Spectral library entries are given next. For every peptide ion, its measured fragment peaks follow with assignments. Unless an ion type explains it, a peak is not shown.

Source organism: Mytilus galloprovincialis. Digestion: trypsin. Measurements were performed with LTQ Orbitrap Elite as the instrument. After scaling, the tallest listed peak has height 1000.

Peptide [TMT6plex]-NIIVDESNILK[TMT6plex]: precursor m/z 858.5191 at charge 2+
230.170 1000 <whole tag> / 316.218 95 <a1> / 344.213 733 <b1> / 376.276 444 <y1> /
429.302 326 <a2> / 457.297 605 <b2> / 489.358 298 <y2> / 570.378 498 <b3> /
602.443 129 <y3> / 669.446 180 <b4> / 716.483 145 <y4> / 784.475 627 <b5> /
932.550 159 <y6> / 1000.543 182 <b7> / 1047.579 212 <y7> / 1114.589 430 <b8> /
1146.646 215 <y8> / 1227.673 169 <b9> / 1259.735 125 <y9>
P(correct): 99%

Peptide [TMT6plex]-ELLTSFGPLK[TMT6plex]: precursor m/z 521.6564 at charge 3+
120.081 950 <immonium F> / 230.170 316 <whole tag> / 331.219 122 <a1> / 359.213 356 <b1> /
376.275 808 <y1> / 444.302 166 <a2> / 472.296 814 <b2> / 489.359 1000 <y2> /
557.388 102 <a3> / 585.381 371 <b3> / 586.416 360 <y3> / 643.435 521 <y4> /
668.421 378 <b4-H2O> / 686.427 410 <b4> / 745.468 109 <a5> / 755.451 511 <b5-H2O> /
773.462 293 <b5> / 977.547 169 <b7>
P(correct): 99%

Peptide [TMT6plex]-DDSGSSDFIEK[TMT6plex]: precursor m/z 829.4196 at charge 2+
120.081 57 <immonium F> / 230.170 463 <whole tag> / 345.198 175 <b1> / 350.133 41 <internal SDF> /
376.276 202 <y1> / 460.224 310 <b2> / 505.319 171 <y2> / 547.255 82 <b3> /
576.284 46 <a4> / 604.279 102 <b4> / 618.406 93 <y3> / 663.315 68 <a5> /
691.311 52 <b5> / 765.474 168 <y4> / 778.342 73 <b6> / 893.370 1000 <b7> /
1040.440 388 <b8> / 1111.579 111 <y8> / 1125.527 54 <a9> / 1153.518 234 <b9> /
1180.610 57 <y9-H2O> / 1198.611 222 <y9> / 1282.567 242 <b10>
P(correct): 99%